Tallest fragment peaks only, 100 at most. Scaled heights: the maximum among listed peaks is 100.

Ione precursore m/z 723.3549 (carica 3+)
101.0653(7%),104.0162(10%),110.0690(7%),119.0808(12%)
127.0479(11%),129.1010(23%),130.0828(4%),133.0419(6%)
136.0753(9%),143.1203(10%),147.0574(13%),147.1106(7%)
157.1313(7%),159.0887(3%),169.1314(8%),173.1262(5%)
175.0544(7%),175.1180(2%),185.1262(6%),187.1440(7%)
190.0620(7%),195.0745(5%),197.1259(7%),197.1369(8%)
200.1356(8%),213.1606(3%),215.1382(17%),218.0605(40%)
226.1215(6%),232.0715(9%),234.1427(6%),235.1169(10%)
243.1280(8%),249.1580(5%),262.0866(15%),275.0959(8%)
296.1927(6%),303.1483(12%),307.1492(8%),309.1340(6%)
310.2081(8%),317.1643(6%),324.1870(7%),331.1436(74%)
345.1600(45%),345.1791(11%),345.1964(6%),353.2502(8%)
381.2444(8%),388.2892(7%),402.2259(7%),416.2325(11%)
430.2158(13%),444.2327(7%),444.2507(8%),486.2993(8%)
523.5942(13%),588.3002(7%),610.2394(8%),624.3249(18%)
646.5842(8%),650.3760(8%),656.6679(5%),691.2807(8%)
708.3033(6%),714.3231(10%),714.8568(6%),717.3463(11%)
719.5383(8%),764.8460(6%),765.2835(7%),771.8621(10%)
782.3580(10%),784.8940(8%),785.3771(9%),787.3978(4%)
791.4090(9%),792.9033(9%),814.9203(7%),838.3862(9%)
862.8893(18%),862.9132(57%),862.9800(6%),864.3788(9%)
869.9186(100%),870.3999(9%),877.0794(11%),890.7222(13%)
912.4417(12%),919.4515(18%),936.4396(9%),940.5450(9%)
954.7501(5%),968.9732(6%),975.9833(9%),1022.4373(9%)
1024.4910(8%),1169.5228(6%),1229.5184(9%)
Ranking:
1. C[Propionamide]GLVPVLAENYKTEGESC[Carbamidomethyl]K [toss-up, 40%]
Neutral mass: 2167.043 Da
Matched peaks:
129.10 y1-H2O
133.04 imm(C(cam))
136.08 imm(Y)
147.06 a1
147.11 y1
232.07 b2
307.15 y2
317.16 a3
345.16 b3
416.23 a4
444.23 b4
691.28 y6-H2O
708.30 y12(2+)
717.35 p-H2O(3+)
764.85 y13(2+)
862.91 y15(2+)
912.44 y16(2+)
968.97 y17(2+)

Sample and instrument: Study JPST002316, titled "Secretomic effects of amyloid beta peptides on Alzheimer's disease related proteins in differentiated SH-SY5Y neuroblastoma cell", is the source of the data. Sample species: Homo sapiens. The protease here was trypsin. The data were collected using HCD fragmentation.